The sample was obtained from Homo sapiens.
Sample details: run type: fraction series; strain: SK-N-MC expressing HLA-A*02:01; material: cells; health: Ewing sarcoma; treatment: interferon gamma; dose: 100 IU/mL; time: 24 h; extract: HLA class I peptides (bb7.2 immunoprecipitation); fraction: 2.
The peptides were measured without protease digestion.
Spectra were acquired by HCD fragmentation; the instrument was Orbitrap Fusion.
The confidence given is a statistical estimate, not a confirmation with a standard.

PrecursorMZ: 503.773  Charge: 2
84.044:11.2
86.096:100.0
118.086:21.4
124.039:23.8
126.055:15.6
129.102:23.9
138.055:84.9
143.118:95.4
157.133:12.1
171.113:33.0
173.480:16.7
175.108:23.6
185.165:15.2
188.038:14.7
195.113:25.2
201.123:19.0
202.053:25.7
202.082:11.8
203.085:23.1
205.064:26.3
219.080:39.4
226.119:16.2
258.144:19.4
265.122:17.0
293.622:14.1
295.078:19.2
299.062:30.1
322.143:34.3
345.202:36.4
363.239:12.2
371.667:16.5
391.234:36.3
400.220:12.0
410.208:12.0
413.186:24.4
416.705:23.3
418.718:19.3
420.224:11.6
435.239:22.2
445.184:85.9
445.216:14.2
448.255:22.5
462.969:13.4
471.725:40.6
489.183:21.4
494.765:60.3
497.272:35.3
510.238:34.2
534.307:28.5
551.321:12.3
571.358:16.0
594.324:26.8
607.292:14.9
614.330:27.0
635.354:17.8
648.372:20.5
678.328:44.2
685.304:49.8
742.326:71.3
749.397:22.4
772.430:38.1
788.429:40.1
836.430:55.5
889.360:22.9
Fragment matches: 435.239 = y3 +M(+15.99)RL; 534.307 = y4 +V; 635.354 = y5 +T; 749.397 = y6 +N; 836.430 = y7 +S; 418.718 = y7 2+; 171.113 = b2 +GL; 258.144 = b3 +S; 571.358 = y5-CH4SO; 772.430 = y7-CH4SO; 410.208 = y7-NH3 2+; 143.118 = a2; 494.765 = parent-H2O 2+; 86.096 = immonium L/I
Leading candidate: GLSNTVM(+15.99)RL
Estimated probability: 0.99
Modifications: oxidation on M7
Elemental formula: C41H75N13O14S
Theoretical neutral mass: 1005.5277 Da
Matched intensity: 29%
Precursor neutral mass: 1005.531 Da
Residues the ladder does not order: G1-L2, M7-L9
Looks chimeric with: AM(+15.99)PPPPPQGV, 2+, precursor 503.76. Ions: 118.086 = y1; 175.108 = y2; 219.080 = b2; 400.220 = y4; 413.186 = b4; 497.272 = y5; 510.238 = b5; 594.324 = y6; 607.292 = b6; 788.429 = y8